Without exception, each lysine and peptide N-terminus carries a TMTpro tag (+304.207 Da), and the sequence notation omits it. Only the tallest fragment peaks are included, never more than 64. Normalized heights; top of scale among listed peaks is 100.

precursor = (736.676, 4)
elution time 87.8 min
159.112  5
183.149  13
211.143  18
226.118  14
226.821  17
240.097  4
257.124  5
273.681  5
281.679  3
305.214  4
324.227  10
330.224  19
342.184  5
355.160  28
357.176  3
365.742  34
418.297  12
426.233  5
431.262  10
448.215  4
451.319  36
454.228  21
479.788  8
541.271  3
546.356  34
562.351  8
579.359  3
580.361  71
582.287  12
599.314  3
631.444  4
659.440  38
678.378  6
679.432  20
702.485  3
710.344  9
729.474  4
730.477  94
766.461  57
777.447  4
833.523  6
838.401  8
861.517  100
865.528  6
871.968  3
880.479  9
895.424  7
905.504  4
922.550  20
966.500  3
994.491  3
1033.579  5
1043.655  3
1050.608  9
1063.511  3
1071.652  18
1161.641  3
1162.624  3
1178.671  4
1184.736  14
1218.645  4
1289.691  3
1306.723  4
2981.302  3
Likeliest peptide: LQLAMPLLPQEVQQQGVSVEK
Conf.: 0.99
Elemental formula: C119[13C]14H225N29[15N]4O38S | Calculated monoisotopic mass: 2942.6760 Da | Share of listed intensity explained: 82% | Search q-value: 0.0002 | Stretches of unproven order: P6-L7, P9-V12
Assigned peaks: internal PL-CO (183.149), internal PL (211.143), internal PQ (226.118), internal QQ (257.124), y2-H2O^2 (281.679), cleaved tag (305.214), internal PLL (324.227), internal MPL (342.184), internal PQE (355.160), internal QEV (357.176), b1 (418.297), y1 (451.319), internal PQEV (454.228), b2 (546.356), y2-H2O (562.351), y2 (580.361), internal PQEVQ (582.287), a3 (631.444), b3 (659.440), internal PLLPQE (678.378), y3 (679.432), a4 (702.485), internal PQEVQQ (710.344), b4 (730.477), y4 (766.461), a5 (833.523), b5 (861.517), y5 (865.528), y13-NH3^2 (871.968), y13^2 (880.479), y6 (922.550), y7-NH3 (1033.579), a7 (1043.655), y7 (1050.608), b7 (1071.652), y8-NH3 (1161.641), y8 (1178.671), b8 (1184.736), y9-NH3 (1289.691), y9 (1306.723)

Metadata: The digest was prepared with trypsin. MS used: Orbitrap Fusion Lumos.